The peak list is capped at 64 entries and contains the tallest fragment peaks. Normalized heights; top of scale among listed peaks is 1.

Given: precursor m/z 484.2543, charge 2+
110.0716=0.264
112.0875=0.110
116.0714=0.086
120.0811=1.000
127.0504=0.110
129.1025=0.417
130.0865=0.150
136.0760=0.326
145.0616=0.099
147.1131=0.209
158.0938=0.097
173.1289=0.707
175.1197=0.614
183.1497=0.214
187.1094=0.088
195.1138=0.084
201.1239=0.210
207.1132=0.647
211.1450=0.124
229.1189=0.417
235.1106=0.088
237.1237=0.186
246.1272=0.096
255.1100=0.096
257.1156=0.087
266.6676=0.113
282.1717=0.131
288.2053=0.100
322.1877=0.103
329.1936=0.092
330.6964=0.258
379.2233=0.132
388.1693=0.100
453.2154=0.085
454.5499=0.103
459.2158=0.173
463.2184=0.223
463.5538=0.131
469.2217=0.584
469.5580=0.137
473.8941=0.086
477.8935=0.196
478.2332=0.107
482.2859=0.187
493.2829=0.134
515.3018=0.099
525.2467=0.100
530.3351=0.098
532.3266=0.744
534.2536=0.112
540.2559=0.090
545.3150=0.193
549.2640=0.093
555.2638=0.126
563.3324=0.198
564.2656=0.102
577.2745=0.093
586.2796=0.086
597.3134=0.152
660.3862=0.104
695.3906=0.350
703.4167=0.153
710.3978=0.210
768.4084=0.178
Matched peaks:
m/z 175.1197: y1 +R
m/z 322.1877: y2 +F
m/z 532.3266: y4 +PI
m/z 266.6676: y4^2+
m/z 695.3906: y5 +Y
m/z 145.0616: b2 +GS
m/z 158.0938: y1-NH3
m/z 515.3018: y4-NH3
m/z 127.0504: b2-H2O
m/z 255.1100: b3-H2O
m/z 112.0875: imm. R-NH3
m/z 120.0811: imm. F
m/z 136.0760: imm. Y
Proposed peptide: GSQYPIFR
Confidence in the match: confident
PTMs: none | Molecular formula: C45H66N12O12 | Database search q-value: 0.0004 | From protein: Thrombospondin type-1 domain-containing protein 4 (THSD4, Q6ZMP0) | Position in protein: 636-643 | Taxon: Homo sapiens | Measured neutral mass: 966.494 Da | Stretches of unproven order: G1-S2, P5-I6

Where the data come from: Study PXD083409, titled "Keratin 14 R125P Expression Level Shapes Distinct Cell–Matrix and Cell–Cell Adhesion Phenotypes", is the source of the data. The sample was obtained from Homo sapiens. Experimental condition: material: integrin adhesion complexes from keratinocytes; time: 72 h culture; extract: DTBP-crosslinked integrin adhesion complex isolation, in-gel trypsin digestion. Digestion of the proteins employed trypsin. What were the spectra measured on? Q Exactive HF.